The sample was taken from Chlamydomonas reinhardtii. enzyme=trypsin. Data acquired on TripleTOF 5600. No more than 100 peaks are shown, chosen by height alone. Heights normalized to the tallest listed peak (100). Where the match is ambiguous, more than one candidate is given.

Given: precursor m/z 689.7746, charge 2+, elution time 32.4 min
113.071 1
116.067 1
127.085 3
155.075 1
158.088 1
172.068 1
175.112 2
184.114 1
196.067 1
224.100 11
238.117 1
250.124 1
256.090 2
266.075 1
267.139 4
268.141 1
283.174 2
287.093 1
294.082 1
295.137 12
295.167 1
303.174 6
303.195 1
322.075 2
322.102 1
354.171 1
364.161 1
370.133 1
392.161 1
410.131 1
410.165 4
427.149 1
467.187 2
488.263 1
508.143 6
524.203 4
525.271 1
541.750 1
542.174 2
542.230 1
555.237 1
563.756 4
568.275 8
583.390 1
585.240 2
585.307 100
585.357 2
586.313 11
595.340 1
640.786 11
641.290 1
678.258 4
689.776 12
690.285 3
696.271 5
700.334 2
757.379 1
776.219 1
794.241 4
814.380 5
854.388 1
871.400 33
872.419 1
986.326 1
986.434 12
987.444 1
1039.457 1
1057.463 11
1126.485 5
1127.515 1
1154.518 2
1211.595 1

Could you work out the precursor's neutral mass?
The calculation (m/z − 1.00728) × 2 returns 1377.535 Da.

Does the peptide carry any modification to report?
Yes; phosphorylation on S3.

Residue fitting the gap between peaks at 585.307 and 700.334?
The residue matching the gap of 115.027 is aspartate (D), residue mass 115.027.

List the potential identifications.
GPS[+79.9663]ADGGGDPGQQR, probability 99%

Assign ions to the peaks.
127.09 (a2); 224.10 (b3-H3PO4); 294.08 (a3); 295.14 (b4-H3PO4); 303.17 (y2); 322.08 (b3); 410.17 (b5-H3PO4); 467.19 (b6-H3PO4); 488.26 (y4); 508.14 (b5); 524.20 (b7-H3PO4); 563.76 (y12-H3PO4^2+); 568.28 (y5-NH3); 585.31 (y5); 586.31 (y5 M+1); 640.79 (precursor-H3PO4^2+); 641.29 (precursor-H3PO4^2+ M+1); 689.78 (precursor^2+); 696.27 (b9-H3PO4); 700.33 (y6); 776.22 (b9-H2O); 794.24 (b9); 814.38 (y8); 854.39 (y9-NH3); 871.40 (y9); 986.43 (y10); 987.44 (y10 M+1); 1039.46 (y11-H2O); 1057.46 (y11); 1126.49 (y12-H3PO4)

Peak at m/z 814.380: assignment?
That's y8 at m/z 814.380, in other words the last 8 residues (GGDPGQQR), charge 1+.